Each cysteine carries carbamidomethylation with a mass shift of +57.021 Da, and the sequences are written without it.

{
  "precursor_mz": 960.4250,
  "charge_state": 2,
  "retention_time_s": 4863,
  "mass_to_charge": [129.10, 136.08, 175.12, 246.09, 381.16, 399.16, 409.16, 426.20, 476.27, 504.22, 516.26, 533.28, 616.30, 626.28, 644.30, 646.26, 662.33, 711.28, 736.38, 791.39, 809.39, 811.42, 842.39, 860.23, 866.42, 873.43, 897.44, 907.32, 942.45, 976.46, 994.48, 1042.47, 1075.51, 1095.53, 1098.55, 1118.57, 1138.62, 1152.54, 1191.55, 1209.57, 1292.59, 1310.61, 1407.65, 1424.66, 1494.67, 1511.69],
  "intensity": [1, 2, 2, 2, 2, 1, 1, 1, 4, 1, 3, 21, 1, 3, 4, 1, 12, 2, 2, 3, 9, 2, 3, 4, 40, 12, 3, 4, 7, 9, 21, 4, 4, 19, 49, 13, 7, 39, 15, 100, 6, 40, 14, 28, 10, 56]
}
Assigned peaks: y(12) 1209.57 | y(15) 1511.69 | y(13) 1310.61 | y(8) 866.42 | y(11) 1152.54 | y(14) 1424.66 | y(9) 994.48 | y(5) 533.28 | y(10) 1095.53 | y(12)-H2O 1191.55 | y(14)-NH3 1407.65 | y(6) 662.33 | y(15)-NH3 1494.67 | y(7) 809.39 | y(9)-H2O 976.46 | y(13)-H2O 1292.59 | y(4) 476.27 | y(5)-NH3 516.26 | y(7)-H2O 791.39 | Y immonium 136.08 | b(7) 711.28 | y(1) 175.12 | a(4) 381.16 | b(3) 246.09 | b(4) 409.16
Leading candidate: GGMYSNTGGTQGFEGPGFR
Estimated confidence: very strong
Competing matches: nothing close
Modified residues: none
Error: +4.5 ppm
Cleavages seen: 14 of 18

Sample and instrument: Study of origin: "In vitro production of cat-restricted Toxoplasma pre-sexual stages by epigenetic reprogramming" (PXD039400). Organisms in this study: Homo sapiens and Toxoplasma gondii RH. Conditions of this sample: strain: RH AP2XII-1 mAID / AP2XI-2 mAID; material: infected human foreskin fibroblast cells; genotype: AP2XII-1 and AP2XI-2 conditional double knockdown (auxin-inducible degron); treatment: indole-3-acetic acid (AP2 depletion); time: 48 h; medium: DMEM with 10% fetal bovine serum. Enzyme: trypsin. The measurements were made on Q Exactive HF.